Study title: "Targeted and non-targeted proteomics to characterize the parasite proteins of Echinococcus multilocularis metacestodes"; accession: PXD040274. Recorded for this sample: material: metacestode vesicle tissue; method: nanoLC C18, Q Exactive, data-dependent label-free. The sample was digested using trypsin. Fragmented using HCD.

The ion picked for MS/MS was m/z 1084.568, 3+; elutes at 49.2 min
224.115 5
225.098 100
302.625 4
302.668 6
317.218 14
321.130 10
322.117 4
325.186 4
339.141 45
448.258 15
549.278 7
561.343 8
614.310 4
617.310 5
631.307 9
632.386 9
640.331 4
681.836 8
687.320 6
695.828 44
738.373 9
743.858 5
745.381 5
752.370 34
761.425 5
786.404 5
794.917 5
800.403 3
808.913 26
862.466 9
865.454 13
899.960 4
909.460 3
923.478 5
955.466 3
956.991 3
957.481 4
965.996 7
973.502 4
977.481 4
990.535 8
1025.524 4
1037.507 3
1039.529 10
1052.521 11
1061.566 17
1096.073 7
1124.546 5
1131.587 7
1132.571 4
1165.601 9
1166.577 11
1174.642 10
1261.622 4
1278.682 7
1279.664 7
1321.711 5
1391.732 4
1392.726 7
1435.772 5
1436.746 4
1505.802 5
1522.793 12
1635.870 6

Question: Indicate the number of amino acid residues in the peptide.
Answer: 29 residues.

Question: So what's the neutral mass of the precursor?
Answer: It is 3250.682 Da, since (m/z − 1.00728) × 3 gives that value.

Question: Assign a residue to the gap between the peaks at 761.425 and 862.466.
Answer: The residue matching the gap of 101.041 is threonine (T), residue mass 101.048.

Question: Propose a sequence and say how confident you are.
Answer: SHNPIKNGEFHEILLSNFLAQTEALMLGK, probability 99%

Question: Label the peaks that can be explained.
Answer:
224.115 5 none
225.098 100 b2
302.625 4 none
302.668 6 none
317.218 14 y3
321.130 10 b3-H2O
322.117 4 b3-NH3
325.186 4 internal NPI
339.141 45 b3
448.258 15 y4
549.278 7 b5
561.343 8 y5
614.310 4 none
617.310 5 none
631.307 9 b11 2+
632.386 9 y6
640.331 4 none
681.836 8 none
687.320 6 b12-NH3 2+
695.828 44 b12 2+
738.373 9 none
743.858 5 b13-NH3 2+
745.381 5 none
752.370 34 b13 2+
761.425 5 y7
786.404 5 none
794.917 5 none
800.403 3 b14-NH3 2+
808.913 26 b14 2+
862.466 9 y8
865.454 13 b15 2+
899.960 4 b16-H2O 2+
909.460 3 none
923.478 5 none
955.466 3 none
956.991 3 b17-H2O 2+
957.481 4 b17-NH3 2+
965.996 7 b17 2+
973.502 4 y9-NH3
977.481 4 b9
990.535 8 y9
1025.524 4 none
1037.507 3 none
1039.529 10 b18 2+
1052.521 11 none
1061.566 17 y10
1096.073 7 b19 2+
1124.546 5 b10
1131.587 7 b20 2+
1132.571 4 none
1165.601 9 none
1166.577 11 none
1174.642 10 y11
1261.622 4 none
1278.682 7 none
1279.664 7 y23-NH3 2+
1321.711 5 y12
1391.732 4 none
1392.726 7 none
1435.772 5 y13
1436.746 4 none
1505.802 5 y27-NH3 2+
1522.793 12 y14
1635.870 6 y15

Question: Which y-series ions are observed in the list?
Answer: y3, y4, y5, y6, y7, y8, y9, y10, y11, y12, y13, y14 and y15.